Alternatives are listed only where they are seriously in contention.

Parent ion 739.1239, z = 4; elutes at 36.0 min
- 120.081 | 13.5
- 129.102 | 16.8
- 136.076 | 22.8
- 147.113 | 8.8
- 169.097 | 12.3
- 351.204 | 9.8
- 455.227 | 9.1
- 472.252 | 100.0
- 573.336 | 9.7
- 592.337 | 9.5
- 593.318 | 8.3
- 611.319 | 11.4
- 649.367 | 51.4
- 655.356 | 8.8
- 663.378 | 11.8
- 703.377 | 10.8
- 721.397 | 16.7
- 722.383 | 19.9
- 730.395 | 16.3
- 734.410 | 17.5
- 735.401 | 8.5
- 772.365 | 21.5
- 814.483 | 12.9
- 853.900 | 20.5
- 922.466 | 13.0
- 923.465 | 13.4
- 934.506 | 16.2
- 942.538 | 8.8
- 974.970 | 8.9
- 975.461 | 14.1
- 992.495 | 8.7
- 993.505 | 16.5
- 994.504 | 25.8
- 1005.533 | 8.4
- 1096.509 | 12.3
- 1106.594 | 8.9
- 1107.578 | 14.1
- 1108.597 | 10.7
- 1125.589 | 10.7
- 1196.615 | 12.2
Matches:
  IYQMHSNKQNAIDYIEAGDIGAAVGFK | 90%
PTMs: none
Chemical formula: C131H201N35O41S
Theoretical neutral mass: 2952.4440 Da
Mass error: +7.6 ppm
Matched intensity: 34%
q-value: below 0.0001
Protein match: Elongation factor G (fusA, F0REZ0)
Location: 367-393
Peak identities: {"147.11": "y1+", "351.20": "y3+", "592.34": "y6+", "649.37": "y7+", "934.51": "y10+", "1005.53": "y11+", "772.37": "b13++", "853.90": "b14++", "974.97": "b16++", "1096.51": "b19++", "129.10": "y1-H2O+", "120.08": "imm(F)", "136.08": "imm(Y)"}

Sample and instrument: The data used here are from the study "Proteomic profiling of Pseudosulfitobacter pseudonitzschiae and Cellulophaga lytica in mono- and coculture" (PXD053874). Species in the dataset: Cellulophaga lytica and Pseudosulfitobacter pseudonitzschiae. Conditions of this sample: material: cells from agar colonies; medium: RMAR agar (1.2% agar). Proteins were subjected to digestion with trypsin. The fragmentation method was HCD, and the measurements were made on Orbitrap Exploris 480.